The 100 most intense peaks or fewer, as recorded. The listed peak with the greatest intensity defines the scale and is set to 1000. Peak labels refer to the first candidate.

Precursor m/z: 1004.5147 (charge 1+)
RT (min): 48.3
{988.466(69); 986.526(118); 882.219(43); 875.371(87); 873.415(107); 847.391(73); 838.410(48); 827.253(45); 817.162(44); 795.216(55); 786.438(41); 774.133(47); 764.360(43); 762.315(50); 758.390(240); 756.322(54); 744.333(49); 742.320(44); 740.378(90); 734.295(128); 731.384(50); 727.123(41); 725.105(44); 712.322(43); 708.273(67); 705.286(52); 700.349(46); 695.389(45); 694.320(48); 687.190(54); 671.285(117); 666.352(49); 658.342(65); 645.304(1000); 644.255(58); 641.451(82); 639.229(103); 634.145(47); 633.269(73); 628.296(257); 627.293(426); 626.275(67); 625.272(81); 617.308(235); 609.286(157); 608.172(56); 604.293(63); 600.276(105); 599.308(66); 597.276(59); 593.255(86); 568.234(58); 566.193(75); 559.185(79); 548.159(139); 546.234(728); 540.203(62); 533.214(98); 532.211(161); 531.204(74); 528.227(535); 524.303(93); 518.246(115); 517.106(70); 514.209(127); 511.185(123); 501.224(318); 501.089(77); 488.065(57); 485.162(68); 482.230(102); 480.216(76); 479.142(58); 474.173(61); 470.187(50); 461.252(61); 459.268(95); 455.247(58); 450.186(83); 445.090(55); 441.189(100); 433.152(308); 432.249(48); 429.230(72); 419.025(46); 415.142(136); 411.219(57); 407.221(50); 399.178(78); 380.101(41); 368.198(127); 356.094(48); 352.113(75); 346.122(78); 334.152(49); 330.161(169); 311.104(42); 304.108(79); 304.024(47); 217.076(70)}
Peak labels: 459.268 [y4], 217.076 [b2], 304.108 [b3], 433.152 [b4], 546.234 [b5], 645.304 [b6], 758.390 [b7], 873.415 [b8], 415.142 [b4-H2O], 528.227 [b5-H2O], 627.293 [b6-H2O], 740.378 [b7-H2O], 518.246 [a5], 617.308 [a6], 986.526 [precursor-H2O], 330.161 [SEL internal], 346.122 [ESE internal], 429.230 [SELV internal], 628.296 [b6-H2O iso1]
ID: SESELVIDL
Reliability: 70%
Competing matches: TDESVLIEV 25%
The fragments do not clearly separate these candidates.
Precursor neutral mass: 1003.507 Da

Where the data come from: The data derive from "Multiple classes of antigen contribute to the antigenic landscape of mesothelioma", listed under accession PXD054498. Origin (species): Homo sapiens. Recorded for this sample: material: pleural effusion cells; clinical group: epithelioid malignant pleural mesothelioma; extract: HLA class I peptides (W6/32 immunoprecipitation). No protease was added before measurement. The instrument used was Bruker Daltonics timsTOF series.